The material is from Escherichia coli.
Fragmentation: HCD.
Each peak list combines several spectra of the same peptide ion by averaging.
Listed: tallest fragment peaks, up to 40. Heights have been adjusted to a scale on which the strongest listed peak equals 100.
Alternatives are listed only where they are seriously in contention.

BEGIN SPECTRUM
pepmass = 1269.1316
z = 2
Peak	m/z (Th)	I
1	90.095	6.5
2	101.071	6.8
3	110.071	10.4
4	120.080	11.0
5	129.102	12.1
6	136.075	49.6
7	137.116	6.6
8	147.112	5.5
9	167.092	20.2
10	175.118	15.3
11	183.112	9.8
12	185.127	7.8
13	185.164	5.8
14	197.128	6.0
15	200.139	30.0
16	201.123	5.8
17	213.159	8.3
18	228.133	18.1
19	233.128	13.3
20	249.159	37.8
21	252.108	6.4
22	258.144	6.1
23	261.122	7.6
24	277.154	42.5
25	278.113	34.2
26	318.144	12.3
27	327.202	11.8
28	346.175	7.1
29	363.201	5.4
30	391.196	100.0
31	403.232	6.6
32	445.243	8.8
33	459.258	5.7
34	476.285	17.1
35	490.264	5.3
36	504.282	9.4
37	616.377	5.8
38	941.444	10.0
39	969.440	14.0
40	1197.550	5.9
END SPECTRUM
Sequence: LYNIVPYGIDATGHIDYAD(+57.02)LEK
Estimated confidence: very weak
Alternative assignments: LYNIVPYGIDATGH(+57.02)IDYADLEK [very weak]
The doubt is over which residue is modified.
Fragment assignments (best match):
147.112  y1
277.154  b2
391.196  b3
504.282  b4
129.102  y1-18
258.144  y2-18
249.159  a2
363.201  a3
476.285  a4
185.164  internal-IV-28
197.128  internal-VP
200.139  internal-NI-28
213.159  internal-IV
228.133  internal-NI
233.128  internal-PY-28
261.122  internal-PY
278.113  internal-YN
318.144  internal-PYG
327.202  internal-NIV
490.264  internal-YNIV
110.071  Imm-H
136.075  Imm-Y